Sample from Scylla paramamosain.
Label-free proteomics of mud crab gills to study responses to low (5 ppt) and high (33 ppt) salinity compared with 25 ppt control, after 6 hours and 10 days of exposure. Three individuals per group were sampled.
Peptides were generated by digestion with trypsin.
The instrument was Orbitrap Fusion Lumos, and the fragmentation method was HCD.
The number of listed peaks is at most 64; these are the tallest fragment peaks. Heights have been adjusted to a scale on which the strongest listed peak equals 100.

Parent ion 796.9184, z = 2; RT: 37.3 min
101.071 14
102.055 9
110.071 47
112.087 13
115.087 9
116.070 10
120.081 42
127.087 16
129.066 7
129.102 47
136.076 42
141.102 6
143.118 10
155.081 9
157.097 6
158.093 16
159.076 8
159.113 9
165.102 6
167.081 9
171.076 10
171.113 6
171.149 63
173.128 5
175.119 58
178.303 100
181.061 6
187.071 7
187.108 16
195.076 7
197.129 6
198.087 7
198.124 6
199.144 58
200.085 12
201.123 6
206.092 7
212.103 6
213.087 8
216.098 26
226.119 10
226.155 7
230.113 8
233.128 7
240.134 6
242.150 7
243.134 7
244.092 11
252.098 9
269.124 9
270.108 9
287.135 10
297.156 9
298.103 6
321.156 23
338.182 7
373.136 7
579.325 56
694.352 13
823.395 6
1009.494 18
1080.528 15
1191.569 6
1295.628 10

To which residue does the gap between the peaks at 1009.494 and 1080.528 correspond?
Measured gap 71.034 versus residue mass 71.037: a match to alanine (A).

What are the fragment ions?
  101.071 Q immonium
  102.055 E immonium
  112.087 R-NH3 immonium
  136.076 Y immonium
  158.093 y1-NH3
  171.149 a2
  175.119 y1
  199.144 b2
  242.150 internal AGI
  244.092 internal DAG
  269.124 internal SQA-H2O
  287.135 internal SQA
  321.156 y2-NH3
  338.182 y2
  373.136 internal EDAG
  579.325 y5
  694.352 y6
  823.395 y7
  1009.494 y9
  1080.528 y10
  1191.569 y11-NH3
  1295.628 y12

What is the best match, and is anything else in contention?
VVVSQASVEDAGIYR
Probability: 0.99
Other contenders: n/a

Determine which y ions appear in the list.
y1, y2, y5, y6, y7, y9, y10 and y12.

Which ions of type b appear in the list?
b2.

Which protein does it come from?
Ig-like domain-containing protein (O3P69_003643, A0AAW0UIV5), residues 2168 to 2182.

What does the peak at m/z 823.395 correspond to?
m/z: 823.395 | Ion: y7 | Description: the last 7 residues (EDAGIYR), charge 1+